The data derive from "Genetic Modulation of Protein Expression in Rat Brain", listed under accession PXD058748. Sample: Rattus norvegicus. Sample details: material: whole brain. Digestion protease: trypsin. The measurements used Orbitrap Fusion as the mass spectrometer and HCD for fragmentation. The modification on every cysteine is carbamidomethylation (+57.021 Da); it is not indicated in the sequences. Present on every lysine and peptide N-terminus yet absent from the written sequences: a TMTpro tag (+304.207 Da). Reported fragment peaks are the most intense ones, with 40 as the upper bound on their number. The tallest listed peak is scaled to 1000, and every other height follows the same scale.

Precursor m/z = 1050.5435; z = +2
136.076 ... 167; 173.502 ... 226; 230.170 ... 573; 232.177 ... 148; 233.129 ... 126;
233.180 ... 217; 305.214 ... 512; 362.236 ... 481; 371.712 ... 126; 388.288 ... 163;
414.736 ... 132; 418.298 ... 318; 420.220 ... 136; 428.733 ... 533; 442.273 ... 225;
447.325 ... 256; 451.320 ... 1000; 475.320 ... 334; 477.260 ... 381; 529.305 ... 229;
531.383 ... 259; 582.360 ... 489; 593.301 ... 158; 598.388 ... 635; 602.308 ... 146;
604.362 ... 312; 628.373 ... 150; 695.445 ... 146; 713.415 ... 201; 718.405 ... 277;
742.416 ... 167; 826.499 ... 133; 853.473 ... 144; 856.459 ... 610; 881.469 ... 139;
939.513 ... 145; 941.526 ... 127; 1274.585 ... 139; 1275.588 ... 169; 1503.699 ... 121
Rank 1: GIENYYDDLDFK
Conf.: 0.99
Chemical formula: C84[13C]14H144N16[15N]4O30
Error: +0.8 ppm
Matched intensity: 46%
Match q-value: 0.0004
Neutral mass: 2099.072 Da
Fragment ions: {"y1": 451.320, "y2": 598.388, "y3": 713.415, "y4": 826.499, "y5": 941.526, "b1": 362.236, "b2": 475.320, "b3": 604.362, "b4": 718.405, "b5": 881.469, "b8": 1274.585, "a2": 447.325, "a5": 853.473, "imm. Y": 136.076, "tag ion": 305.214, "b8 iso1": 1275.588}
Probably co-isolated: HSVNNPYSQFQDEYSLDEIMK/3 at m/z 1051.53, with b2 529.305, y2 582.360, b3 628.373, y3 695.445, b4 742.416, b5 856.459, y5 939.513